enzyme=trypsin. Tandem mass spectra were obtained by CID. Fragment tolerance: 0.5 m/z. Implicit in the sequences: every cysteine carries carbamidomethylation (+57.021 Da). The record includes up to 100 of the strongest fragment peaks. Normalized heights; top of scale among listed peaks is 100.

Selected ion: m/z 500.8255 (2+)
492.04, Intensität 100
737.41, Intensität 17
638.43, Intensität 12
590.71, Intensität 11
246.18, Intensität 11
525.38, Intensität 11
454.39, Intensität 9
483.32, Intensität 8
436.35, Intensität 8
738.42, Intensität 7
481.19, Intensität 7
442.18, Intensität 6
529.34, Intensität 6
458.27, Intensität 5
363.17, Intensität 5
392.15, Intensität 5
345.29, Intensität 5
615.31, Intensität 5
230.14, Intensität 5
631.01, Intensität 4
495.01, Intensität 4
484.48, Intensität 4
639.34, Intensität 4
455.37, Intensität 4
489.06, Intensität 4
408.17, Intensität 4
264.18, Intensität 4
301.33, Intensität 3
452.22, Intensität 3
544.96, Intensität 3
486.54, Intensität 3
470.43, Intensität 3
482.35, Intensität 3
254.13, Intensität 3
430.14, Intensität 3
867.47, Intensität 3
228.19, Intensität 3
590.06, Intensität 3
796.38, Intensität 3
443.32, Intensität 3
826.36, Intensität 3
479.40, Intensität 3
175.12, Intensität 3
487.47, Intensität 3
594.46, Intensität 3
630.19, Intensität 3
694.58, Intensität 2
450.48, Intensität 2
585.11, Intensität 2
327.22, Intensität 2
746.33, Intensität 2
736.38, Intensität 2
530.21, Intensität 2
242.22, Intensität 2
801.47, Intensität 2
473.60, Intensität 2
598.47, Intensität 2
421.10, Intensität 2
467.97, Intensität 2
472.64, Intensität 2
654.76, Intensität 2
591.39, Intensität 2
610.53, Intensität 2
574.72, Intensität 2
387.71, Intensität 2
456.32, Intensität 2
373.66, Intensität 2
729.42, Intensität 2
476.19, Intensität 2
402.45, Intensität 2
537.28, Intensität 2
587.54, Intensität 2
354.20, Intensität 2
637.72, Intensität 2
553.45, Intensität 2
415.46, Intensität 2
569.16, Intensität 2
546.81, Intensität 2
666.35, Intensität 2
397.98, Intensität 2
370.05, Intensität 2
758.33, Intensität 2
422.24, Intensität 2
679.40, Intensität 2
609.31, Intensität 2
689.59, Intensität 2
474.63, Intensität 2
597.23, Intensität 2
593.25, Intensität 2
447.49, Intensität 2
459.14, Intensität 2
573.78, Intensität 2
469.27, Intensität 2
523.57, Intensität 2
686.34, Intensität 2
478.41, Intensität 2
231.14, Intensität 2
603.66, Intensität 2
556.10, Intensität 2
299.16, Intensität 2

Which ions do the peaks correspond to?
y2 = 254.13 | y4 = 454.39 | y5 = 525.38 | y6 = 638.43 | y7 = 737.41 | b2 = 264.18 | b3 = 363.17 | b2-18 = 246.18 | b3-18 = 345.29 | b4-18 = 458.27 | b5-18 = 529.34 | precursor-18(2+) = 492.04 | y4 M+1 = 455.37 | b4-18 M+1 = 459.14 | y6 M+1 = 639.34 | y7 M+1 = 738.42

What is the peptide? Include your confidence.
EK(+6.02)VLATVTK(+6.02) (secure, 99%)

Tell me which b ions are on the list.
b2 and b3.

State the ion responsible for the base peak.
You are looking at precursor-18(2+) at m/z 492.04, which corresponds to the whole peptide after loss of water.